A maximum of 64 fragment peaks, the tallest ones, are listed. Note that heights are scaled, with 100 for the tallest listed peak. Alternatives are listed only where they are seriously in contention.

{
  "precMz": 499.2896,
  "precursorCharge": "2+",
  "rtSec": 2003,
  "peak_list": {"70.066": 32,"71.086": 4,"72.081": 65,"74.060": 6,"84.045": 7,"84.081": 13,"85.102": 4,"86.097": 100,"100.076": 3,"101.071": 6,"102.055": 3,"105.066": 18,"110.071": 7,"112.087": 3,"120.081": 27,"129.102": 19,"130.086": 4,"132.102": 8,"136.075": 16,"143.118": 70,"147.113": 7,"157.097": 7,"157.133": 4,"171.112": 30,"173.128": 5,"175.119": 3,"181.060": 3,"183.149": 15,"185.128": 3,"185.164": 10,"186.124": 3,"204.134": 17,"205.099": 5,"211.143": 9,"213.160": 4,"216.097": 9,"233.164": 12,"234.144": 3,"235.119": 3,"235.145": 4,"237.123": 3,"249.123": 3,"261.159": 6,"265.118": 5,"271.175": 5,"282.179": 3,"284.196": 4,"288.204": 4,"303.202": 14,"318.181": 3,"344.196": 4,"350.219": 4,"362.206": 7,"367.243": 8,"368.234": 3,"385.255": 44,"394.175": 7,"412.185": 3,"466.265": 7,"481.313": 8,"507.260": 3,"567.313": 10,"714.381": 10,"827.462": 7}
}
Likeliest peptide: AVLFTYVGK (secure, 99%)
PTMs: none
Elemental formula: C49H76N10O12
Precursor error: +0.2 ppm
Cleavages seen: 7 of 8
Source protein: Fatty-acid amide hydrolase 1 (FAAH, O00519)
Organism: Homo sapiens
Order not fixed by the main ion series: A1-V2
Peak assignments: 72.081: immonium V; 74.060: immonium T; 84.081: immonium K-NH3; 86.097: immonium L/I; 120.081: immonium F; 129.102: y1-H2O; 130.086: y1-NH3; 136.075: immonium Y; 143.118: a2; 147.113: y1; 157.097: int VG; 171.112: b2; 185.164: int VL-CO; 186.124: y2-H2O; 204.134: y2; 213.160: int VL; 233.164: int LF-CO; 237.123: int TY-CO; 249.123: int FT; 261.159: int LF; 265.118: int TY; 284.196: b3; 303.202: y3; 344.196: int LFT-H2O; 362.206: int LFT; 394.175: int FTY-H2O; 412.185: int FTY; 466.265: y4; 567.313: y5; 714.381: y6; 827.462: y7

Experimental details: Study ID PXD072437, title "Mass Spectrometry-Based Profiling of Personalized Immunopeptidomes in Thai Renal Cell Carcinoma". The sample was obtained from Homo sapiens. Sample details: material: kidney tumour tissue; clinical group: renal cell carcinoma; extract: HLA class I immunopeptides (W6/32 immunoprecipitation); fraction: 4. Protease digestion: not performed. Note that the instrument was Q Exactive HF.